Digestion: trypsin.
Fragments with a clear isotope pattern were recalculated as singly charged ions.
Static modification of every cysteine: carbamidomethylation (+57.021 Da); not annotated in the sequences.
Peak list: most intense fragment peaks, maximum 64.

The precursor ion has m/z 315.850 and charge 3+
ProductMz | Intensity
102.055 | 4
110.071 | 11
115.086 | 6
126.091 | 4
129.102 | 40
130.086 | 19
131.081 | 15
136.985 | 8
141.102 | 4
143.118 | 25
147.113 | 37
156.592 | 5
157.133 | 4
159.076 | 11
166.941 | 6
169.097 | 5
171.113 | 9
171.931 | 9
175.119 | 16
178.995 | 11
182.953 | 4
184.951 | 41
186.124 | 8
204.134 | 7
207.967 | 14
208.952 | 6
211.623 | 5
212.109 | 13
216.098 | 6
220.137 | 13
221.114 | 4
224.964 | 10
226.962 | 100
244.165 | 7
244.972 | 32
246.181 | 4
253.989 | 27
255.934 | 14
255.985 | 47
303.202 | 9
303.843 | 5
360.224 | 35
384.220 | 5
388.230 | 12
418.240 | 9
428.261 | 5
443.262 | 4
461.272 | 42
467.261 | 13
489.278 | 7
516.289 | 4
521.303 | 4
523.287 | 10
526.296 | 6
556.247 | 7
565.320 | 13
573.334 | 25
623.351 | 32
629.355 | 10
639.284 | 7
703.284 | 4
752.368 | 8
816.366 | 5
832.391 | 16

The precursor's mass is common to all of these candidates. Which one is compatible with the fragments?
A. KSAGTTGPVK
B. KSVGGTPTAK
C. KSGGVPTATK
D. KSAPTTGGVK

D.

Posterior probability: 99%
Annotation:
| m/z | ion |
|---|---|
| 129.10 | y1-H2O |
| 130.09 | y1-NH3 |
| 147.11 | y1 |
| 246.18 | y2 |
| 303.20 | y3 |
| 360.22 | y4 |
| 384.22 | b4 |
| 443.26 | y5-H2O |
| 461.27 | y5 |
| 467.26 | b5-H2O |